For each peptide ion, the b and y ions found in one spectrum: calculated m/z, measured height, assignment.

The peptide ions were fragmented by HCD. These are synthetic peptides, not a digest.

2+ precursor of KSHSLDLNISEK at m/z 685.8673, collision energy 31
147.113 290 y1
216.134 97 b2
276.155 161 y2
353.193 161 b3
363.187 483 y3
440.225 64 b4
448.235 129 b8++
476.271 129 y4
504.777 64 b9++
548.293 32 b10++
553.309 97 b5
578.304 999 y10++
590.314 129 y5
612.815 226 b11++
621.820 419 y11++
668.336 290 b6
703.398 258 y6
781.420 64 b7
818.425 226 y7
895.463 193 b8
931.509 258 y8
1008.547 161 b9
1018.542 644 y9
1095.579 97 b10
1155.600 129 y10
1224.622 129 b11
1242.632 193 y11

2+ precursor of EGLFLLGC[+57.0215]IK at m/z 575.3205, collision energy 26
147.113 90 y1
187.071 170 b2
260.197 70 y2
300.155 260 b3
420.228 80 y3
425.746 90 y7++
447.224 100 b4
477.249 949 y4
482.288 50 y8++
560.308 110 b5
590.333 999 y5
673.392 80 b6
703.417 679 y6
850.486 609 y7
890.444 20 b8
963.570 50 y8
1003.528 20 b9
1020.591 30 y9

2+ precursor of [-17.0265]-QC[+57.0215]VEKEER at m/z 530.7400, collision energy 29
175.119 500 y1
272.070 959 b2
281.153 40 y4++
304.162 280 y2
345.674 140 y5++
371.138 619 b3
395.209 440 y6++
433.204 460 y3
475.224 70 y7++
500.181 210 b4
561.299 959 y4
628.276 20 b5
690.342 999 y5
757.319 120 b6
789.410 330 y6
886.361 120 b7

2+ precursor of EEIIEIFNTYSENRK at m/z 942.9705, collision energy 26
259.092 444 b2
372.177 666 b3
417.257 111 y3
485.261 222 b4
614.303 555 b5
633.331 222 y5
700.844 222 y11++
727.387 222 b6
757.386 444 y12++
796.395 222 y6
813.928 444 y13++
897.442 222 y7
1011.485 555 y8
1158.554 999 y9
1271.638 444 y10
1400.680 444 y11
1513.765 111 y12

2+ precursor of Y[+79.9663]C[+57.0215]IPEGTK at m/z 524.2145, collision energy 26
147.113 10 y1
248.160 10 y2
305.182 60 y3
402.700 20 y7++
404.068 430 b2
434.225 30 y4
517.152 70 b3
531.277 999 y5
644.361 260 y6
804.392 30 y7

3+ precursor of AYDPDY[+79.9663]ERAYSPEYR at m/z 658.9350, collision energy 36
175.119 130 y1
235.108 140 b2
338.182 310 y2
350.135 40 b3
521.259 70 y8++
564.278 100 y4
585.781 40 y9++
651.310 80 y5
707.295 300 y10++
764.809 240 y11++
813.335 999 y12++
814.373 70 y6
870.849 110 y13++
885.410 90 y7

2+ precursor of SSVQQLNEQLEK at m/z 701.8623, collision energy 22
147.113 280 y1
175.071 80 b2
274.140 190 b3
276.155 290 y2
389.239 250 y3
402.198 400 b4
501.267 20 y8++
517.298 240 y4
530.257 350 b5
565.296 829 y9++
614.830 689 y10++
643.341 330 b6
646.341 260 y5
658.346 70 y11++
757.384 80 b7
760.384 979 y6
873.468 849 y7
886.427 100 b8
1001.526 999 y8
1014.485 80 b9
1127.569 120 b10
1129.585 519 y9
1228.653 50 y10
1256.612 130 b11

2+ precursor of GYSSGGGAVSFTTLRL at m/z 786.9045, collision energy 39
132.102 20 y1
221.092 509 b2
288.203 220 y2
308.124 160 b3
401.287 150 y3
502.335 180 y4
603.382 250 y5
637.258 20 b8
750.451 290 y6
837.483 999 y7
936.551 539 y8
1007.588 200 y9
1064.610 240 y10
1121.631 300 y11
1178.653 440 y12
1265.685 280 y13
1352.717 190 y14

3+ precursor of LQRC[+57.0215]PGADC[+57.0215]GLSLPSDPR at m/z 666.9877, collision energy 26
175.119 20 y1
242.150 30 b2
272.172 999 y2
286.145 130 y5++
342.687 30 y6++
392.200 20 b7++
398.251 30 b3
449.714 50 b8++
529.729 60 b9++
551.271 20 y10++
558.240 180 b10++
571.283 789 y5
614.782 250 b11++
644.304 30 y12++
658.298 240 b12++
684.367 140 y6
714.840 110 b13++
721.341 20 y14++
771.400 440 y7
783.393 70 b7
864.396 90 b16++
879.406 50 y16++
884.484 50 y8
898.420 90 b8
941.505 80 y9
1058.451 30 b9
1101.536 20 y10
1115.472 80 b10
1228.556 40 b11
1315.588 40 b12
1428.672 70 b13

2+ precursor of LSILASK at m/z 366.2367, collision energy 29
147.113 160 y1
201.123 370 b2
234.145 500 y2
266.179 10 y5++
305.182 490 y3
314.207 210 b3
418.266 549 y4
531.350 490 y5
618.382 999 y6

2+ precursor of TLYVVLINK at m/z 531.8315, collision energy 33
147.113 110 y1
215.139 799 b2
261.156 569 y2
374.240 420 y3
378.202 230 b3
424.766 10 y7++
477.271 50 b4
487.324 410 y4
576.339 20 b5
586.392 719 y5
685.461 519 y6
848.524 999 y7
961.608 30 y8

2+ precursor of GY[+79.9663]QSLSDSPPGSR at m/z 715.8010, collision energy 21
175.119 50 y1
262.151 20 y2
301.058 80 b2
319.172 30 y3
416.225 150 y4
429.117 280 b3
513.278 739 y5
516.149 190 b4
565.775 150 y11++
600.310 310 y6
629.233 240 b5
715.337 969 y7
802.369 999 y8
831.292 120 b7
915.453 180 y9
918.324 300 b8
1002.485 280 y10
1015.377 60 b9
1130.544 30 y11
1256.483 10 b12